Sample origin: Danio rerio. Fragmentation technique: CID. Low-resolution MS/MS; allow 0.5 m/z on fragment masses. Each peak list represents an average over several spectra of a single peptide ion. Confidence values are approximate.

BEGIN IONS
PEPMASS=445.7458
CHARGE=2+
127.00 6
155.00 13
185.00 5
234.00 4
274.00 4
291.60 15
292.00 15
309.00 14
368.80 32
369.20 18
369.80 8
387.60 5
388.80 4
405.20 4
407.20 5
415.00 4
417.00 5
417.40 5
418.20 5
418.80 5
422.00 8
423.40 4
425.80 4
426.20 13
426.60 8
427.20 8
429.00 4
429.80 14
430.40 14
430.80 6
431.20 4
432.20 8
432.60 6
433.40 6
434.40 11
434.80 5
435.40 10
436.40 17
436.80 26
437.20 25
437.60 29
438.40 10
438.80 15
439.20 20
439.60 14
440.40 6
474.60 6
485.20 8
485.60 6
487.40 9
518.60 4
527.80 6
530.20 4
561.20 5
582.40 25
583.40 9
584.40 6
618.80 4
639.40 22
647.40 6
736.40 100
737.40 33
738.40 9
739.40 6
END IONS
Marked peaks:
127.00  a2+
155.00  b2+
291.60  y6++
309.00  b4+
368.80  y8++
436.80  parent-H2O++
582.40  y6+
583.40  y6+ M+1
639.40  y7+
736.40  y8+
737.40  y8+ M+1
Plausible peptides:
1. GPPGPPGGVR (very strong)
Mods: none | Chemical formula: C39H63N13O11 | Calculated mass: 889.4770 Da | Matched intensity: 40% | Protein: Contactin-1a (cntn1a, Q8AXZ4) | Residues: 615-624 | Order not shown by the fragments: G1-P2, P5-R10